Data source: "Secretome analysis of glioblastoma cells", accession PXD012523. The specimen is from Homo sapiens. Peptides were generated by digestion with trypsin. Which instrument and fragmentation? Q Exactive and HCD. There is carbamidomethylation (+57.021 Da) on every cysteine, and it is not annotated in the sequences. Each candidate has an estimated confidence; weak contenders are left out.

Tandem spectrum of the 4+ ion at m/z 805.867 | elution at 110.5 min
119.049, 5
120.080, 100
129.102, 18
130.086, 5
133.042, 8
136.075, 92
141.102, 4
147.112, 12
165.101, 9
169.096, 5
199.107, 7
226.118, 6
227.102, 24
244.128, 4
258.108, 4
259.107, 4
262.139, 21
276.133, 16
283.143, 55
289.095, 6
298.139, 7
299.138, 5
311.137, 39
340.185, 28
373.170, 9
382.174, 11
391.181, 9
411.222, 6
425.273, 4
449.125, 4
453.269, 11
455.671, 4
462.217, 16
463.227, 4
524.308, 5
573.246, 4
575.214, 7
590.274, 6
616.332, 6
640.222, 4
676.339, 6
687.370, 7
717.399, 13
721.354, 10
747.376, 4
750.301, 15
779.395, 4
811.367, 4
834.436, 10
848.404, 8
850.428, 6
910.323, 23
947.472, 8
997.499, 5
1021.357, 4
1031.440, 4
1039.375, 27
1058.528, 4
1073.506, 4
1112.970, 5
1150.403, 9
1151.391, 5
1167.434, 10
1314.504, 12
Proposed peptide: FYAPELLYYANKYNGVFQECCQAEDK (99%)
Formula: C146H206N34O45S2
Cleavages seen: 15 of 25
Taxon: Bos taurus
Neutral mass: 3219.439 Da
Order taken from the database: F1-Y2, P4-L6, Y9-V16
Annotated peaks: immonium F (120.080) | y1-H2O (129.102) | y1-NH3 (130.086) | immonium C(cam) (133.042) | immonium Y (136.075) | internal AP-CO (141.102) | y1 (147.112) | internal AP (169.096) | internal PE-CO (199.107) | internal PE (227.102) | y2-H2O (244.128) | internal QE (258.108) | y2 (262.139) | internal FQ (276.133) | a2 (283.143) | internal CQ (289.095) | internal APE (298.139) | b2 (311.137) | internal PEL (340.185) | y3-H2O (373.170) | b3 (382.174) | y3 (391.181) | internal APEL (411.222) | internal CCQ (449.125) | internal PELL (453.269) | y7++ (455.671) | y4 (462.217) | internal KYNG (463.227) | y5-NH3 (573.246) | y9-H2O++ (575.214) | y5 (590.274) | internal PELLY (616.332) | b6 (721.354) | y6 (750.301) | internal PELLYY (779.395) | b7 (834.436) | b8 (997.499) | y8-H2O (1021.357) | y8 (1039.375) | y9-NH3 (1150.403) | y9 (1167.434) | y10 (1314.504)